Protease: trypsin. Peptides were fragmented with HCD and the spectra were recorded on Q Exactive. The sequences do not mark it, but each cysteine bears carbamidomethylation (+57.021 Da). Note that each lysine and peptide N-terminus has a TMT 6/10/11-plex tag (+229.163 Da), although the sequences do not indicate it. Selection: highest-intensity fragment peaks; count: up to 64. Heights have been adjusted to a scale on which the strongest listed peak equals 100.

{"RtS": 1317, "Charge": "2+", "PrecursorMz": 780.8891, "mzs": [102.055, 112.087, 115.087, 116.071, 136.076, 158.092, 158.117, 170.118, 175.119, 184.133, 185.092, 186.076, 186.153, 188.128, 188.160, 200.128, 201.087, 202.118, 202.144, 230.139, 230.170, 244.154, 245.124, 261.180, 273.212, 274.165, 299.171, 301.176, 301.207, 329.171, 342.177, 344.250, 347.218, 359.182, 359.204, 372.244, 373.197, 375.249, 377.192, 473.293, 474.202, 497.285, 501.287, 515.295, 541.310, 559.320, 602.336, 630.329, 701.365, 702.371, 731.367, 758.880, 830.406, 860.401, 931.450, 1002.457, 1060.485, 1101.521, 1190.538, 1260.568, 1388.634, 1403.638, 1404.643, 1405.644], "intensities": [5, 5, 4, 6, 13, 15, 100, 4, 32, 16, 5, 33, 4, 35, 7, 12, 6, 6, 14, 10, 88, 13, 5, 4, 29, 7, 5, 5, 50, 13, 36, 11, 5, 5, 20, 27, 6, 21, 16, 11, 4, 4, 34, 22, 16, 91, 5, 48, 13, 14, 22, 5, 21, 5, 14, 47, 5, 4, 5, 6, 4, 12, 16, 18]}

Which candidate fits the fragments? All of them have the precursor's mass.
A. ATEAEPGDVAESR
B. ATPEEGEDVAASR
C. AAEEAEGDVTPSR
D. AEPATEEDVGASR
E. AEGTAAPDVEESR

C, peptide AAEEAEGDVTPSR. Matching the b and y ions to the spectrum gives 6 for A, 3 for B, 15 for C, 3 for D and 3 for E.

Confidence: very strong, 99%
Explained peaks: {"y_1": 175.119, "y_3": 359.204, "y_5": 559.320, "y_7": 731.367, "y_9": 931.450, "y_10": 1060.485, "y_12": 1260.568, "b_1": 301.207, "b_2": 372.244, "b_3": 501.287, "b_4": 630.329, "b_5": 701.365, "b_6": 830.406, "b_8": 1002.457, "b_9": 1101.521, "y_1-17": 158.092, "y_2-17": 245.124, "y_3-17": 342.177, "y_5-18": 541.310, "a_1": 273.212, "a_2": 344.250, "a_3": 473.293, "a_4": 602.336, "int. PS": 185.092, "int. AE": 201.087, "Imm-E": 102.055, "Imm-R-17": 112.087, "intact tag": 230.170}